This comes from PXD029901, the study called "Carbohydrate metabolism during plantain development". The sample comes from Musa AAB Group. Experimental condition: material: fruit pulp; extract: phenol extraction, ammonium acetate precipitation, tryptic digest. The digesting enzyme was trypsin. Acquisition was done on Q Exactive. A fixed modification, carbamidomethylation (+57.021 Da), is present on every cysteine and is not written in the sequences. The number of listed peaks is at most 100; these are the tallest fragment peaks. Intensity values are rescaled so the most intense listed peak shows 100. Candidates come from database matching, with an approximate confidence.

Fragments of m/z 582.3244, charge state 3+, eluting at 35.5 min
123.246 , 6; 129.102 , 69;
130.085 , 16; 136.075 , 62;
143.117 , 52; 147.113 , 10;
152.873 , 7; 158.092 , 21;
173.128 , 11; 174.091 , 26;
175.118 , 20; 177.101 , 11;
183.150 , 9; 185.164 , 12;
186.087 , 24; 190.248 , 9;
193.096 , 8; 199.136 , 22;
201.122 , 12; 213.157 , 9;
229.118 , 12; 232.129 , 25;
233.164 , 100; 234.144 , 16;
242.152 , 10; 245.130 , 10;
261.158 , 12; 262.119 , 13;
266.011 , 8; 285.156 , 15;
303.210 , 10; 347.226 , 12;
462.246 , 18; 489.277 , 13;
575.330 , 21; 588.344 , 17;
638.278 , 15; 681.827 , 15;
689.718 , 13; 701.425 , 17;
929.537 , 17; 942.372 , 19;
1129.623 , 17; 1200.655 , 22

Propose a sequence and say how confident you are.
{"LFNAVAAEDLIVKEGR": 0.99}

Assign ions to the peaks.
y1-NH3 (158.09) | y1 (175.12) | a2 (233.16) | b2 (261.16) | int NAV (285.16) | y4 (489.28) | y5 (588.34) | y6 (701.43) | y8 (929.54) | y10 (1129.62) | y11 (1200.66)

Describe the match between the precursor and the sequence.
Calculated m/z: 582.3246; error: -0.3 ppm.